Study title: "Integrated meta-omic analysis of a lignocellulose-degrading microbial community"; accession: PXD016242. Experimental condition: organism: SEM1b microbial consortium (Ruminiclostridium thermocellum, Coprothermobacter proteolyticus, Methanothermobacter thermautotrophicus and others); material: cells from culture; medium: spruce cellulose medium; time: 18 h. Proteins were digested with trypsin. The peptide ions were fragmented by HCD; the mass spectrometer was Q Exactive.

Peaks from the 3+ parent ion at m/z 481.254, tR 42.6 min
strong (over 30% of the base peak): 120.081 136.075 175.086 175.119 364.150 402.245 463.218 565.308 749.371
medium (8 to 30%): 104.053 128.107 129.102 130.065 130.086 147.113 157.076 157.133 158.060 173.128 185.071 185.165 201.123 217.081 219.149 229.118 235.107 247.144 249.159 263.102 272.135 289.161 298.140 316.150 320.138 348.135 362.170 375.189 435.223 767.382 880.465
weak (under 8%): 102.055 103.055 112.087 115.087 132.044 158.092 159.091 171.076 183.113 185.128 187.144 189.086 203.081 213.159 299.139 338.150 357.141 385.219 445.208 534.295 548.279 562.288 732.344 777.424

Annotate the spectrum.
175.119 y(1)+
289.161 y(2)+
402.245 y(3)+
565.308 y(4)+
767.382 y(5)+
880.465 y(6)+
201.123 b(2)+
316.150 b(3)+
463.218 b(4)+
562.288 b(5)+
158.092 y(1)-NH3+
272.135 y(2)-NH3+
385.219 y(3)-NH3+
548.279 y(4)-NH3+
183.113 b(2)-H2O+
298.140 b(3)-H2O+
445.208 b(4)-H2O+
173.128 a(2)+
435.223 a(4)+
534.295 a(5)+
185.165 internal VI-CO
189.086 internal TD-CO
213.159 internal VI
217.081 internal TD
219.149 internal FV-CO
235.107 internal DF-CO
247.144 internal FV
263.102 internal DF
362.170 internal DFV
364.150 internal TDF
112.087 imm. R-NH3
120.081 imm. F
136.075 imm. Y
159.091 imm. W

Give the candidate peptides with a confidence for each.
1. VTDFVIW[Oxidation]YLNR 90%